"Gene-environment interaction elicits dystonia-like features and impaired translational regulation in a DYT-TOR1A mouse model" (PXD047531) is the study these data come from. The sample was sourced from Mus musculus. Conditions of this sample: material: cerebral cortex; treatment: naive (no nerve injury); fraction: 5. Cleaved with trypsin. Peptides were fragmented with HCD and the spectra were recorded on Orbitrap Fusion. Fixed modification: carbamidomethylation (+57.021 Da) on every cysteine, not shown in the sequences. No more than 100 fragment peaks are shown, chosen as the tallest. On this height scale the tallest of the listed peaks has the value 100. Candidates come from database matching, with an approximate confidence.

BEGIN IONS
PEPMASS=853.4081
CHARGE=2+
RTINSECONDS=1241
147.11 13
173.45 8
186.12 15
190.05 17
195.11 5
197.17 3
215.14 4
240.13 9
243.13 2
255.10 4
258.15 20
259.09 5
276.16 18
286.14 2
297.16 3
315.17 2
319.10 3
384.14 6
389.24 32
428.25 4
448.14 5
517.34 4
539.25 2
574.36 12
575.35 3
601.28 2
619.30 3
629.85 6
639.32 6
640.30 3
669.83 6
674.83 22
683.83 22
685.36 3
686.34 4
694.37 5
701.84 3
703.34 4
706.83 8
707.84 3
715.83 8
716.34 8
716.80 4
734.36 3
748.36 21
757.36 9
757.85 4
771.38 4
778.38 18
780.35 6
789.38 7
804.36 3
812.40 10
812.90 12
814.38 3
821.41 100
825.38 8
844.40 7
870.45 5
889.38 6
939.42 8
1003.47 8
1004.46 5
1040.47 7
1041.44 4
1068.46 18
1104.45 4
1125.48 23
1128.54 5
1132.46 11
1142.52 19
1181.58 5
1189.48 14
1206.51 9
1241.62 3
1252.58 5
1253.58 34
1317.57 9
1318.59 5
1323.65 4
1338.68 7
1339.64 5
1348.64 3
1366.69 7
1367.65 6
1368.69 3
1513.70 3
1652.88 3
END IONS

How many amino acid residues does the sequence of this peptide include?
Length: 14 residues.

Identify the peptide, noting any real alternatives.
[Acetyl]-M[Oxidation]EEVRGENEGKLEK (prob. 0.99)

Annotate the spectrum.
y1 at 147.11 | b1 at 190.05 | b2-CH4SO at 255.10 | y2-H2O at 258.15 | y2 at 276.16 | b2 at 319.10 | b3-CH4SO at 384.14 | y3 at 389.24 | internal EGKL at 428.25 | b3 at 448.14 | y4 at 517.34 | y5 at 574.36 | y11²⁺ at 629.85 | y12-H2O²⁺ at 685.36 | y12²⁺ at 694.37 | b12-H2O²⁺ at 706.83 | b12²⁺ at 715.83 | b13²⁺ at 780.35 | p-CH4SO²⁺ at 821.41 | b7-CH4SO at 825.38 | p-H2O²⁺ at 844.40 | b7 at 889.38 | b8-CH4SO at 939.42 | b9-CH4SO at 1068.46 | b10-CH4SO at 1125.48 | b9 at 1132.46 | b10 at 1189.48 | b11-CH4SO at 1253.58 | b11 at 1317.57

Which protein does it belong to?
Transcription elongation factor A protein-like 3 (Tceal3, Q8R0A5), residues 1 to 14; the same sequence is also encoded elsewhere (other genes: 1).